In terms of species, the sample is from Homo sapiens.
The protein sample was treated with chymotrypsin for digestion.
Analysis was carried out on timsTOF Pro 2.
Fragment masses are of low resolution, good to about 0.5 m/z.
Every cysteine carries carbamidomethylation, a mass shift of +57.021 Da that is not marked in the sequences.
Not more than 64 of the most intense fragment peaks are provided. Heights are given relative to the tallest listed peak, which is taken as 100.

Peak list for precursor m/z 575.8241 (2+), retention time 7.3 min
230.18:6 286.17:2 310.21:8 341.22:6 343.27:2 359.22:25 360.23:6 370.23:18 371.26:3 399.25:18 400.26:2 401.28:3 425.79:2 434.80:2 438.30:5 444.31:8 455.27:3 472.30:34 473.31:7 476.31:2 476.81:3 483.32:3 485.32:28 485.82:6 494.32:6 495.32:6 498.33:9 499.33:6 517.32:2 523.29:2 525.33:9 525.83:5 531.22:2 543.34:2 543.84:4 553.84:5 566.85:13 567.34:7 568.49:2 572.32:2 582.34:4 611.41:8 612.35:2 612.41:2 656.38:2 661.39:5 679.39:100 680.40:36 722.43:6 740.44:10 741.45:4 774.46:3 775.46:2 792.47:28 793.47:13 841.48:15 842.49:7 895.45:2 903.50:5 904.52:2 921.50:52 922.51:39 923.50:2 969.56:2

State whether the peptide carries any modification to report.
Negative.

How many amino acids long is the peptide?
The peptide has 10 residues.

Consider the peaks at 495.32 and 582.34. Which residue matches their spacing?
The match is serine (S): gap 87.02, residue mass 87.03.

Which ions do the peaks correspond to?
b2 (230.18), y2 (310.21), b3-H2O (341.22), b3 (359.22), b3 isotope (360.23), y3 (438.30), a4 (444.31), b4-NH3 (455.27), b4 (472.30), b4 isotope (473.31), b9(2+) (485.32), y4 (495.32), y9(2+) (525.33), parent-H2O(2+) (566.85), y5 (582.34), b6 (656.38), y6-H2O (661.39), y6 (679.39), y6 isotope (680.40), y7-H2O (774.46), y7 (792.47), y7 isotope (793.47), b8 (841.48), b8 isotope (842.49), y8-H2O (903.50), y8 (921.50), y8 isotope (922.51), b9 (969.56)

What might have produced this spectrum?
1. TKELPSGKKY (confident)

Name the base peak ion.
The annotation at m/z 679.39 is y6, which stands for the last 6 residues (PSGKKY), charge 1+.

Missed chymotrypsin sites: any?
No missed sites.

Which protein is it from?
Peroxiredoxin-6 (PRDX6, P30041), residues 208 to 217.

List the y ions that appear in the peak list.
y2, y3, y4, y5, y6, y7, y8 and y9.